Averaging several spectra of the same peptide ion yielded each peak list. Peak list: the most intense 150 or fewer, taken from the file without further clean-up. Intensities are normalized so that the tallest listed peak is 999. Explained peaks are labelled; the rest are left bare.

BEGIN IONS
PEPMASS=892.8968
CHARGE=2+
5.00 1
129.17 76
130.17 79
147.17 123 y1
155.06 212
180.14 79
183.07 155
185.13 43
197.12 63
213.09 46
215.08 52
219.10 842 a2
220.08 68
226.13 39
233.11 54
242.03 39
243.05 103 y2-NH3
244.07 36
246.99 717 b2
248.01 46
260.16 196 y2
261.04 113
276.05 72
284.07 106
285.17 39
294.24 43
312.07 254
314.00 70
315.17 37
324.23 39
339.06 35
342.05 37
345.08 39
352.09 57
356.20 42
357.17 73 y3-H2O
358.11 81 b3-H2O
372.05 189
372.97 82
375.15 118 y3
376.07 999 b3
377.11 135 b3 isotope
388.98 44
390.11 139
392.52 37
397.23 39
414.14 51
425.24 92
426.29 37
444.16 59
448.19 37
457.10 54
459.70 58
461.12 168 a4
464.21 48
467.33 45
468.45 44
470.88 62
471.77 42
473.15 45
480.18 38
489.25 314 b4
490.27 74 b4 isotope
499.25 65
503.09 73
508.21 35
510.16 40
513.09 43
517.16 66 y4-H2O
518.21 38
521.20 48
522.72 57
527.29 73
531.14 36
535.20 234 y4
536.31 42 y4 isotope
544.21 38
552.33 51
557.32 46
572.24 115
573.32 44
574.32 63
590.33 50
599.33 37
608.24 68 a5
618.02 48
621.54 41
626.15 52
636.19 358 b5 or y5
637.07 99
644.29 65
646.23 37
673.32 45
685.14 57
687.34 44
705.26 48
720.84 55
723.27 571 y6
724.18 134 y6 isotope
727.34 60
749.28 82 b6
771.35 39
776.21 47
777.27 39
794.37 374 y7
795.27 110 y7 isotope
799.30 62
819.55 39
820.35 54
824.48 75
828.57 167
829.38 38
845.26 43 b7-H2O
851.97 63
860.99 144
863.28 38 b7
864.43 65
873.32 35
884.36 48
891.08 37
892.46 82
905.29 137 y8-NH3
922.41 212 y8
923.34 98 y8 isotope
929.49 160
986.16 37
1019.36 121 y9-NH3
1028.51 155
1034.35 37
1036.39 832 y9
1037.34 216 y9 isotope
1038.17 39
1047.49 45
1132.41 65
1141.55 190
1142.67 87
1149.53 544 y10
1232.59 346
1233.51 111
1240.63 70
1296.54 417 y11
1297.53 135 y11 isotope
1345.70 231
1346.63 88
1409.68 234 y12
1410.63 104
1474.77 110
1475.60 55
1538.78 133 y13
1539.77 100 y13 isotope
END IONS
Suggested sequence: MDEIM[Oxidation]INQASTC[Carbamidomethyl]DLK (99%)
Molecular formula: C71H121N19O28S3
Monoisotopic mass: 1783.7791 Da
Bond coverage: 12 of 14
Stretches of unproven order: M1-D2, S10-T11

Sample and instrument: Organism: Zea mays. MS/MS fragmentation: HCD. Fragment masses are of low resolution, good to about 0.5 m/z.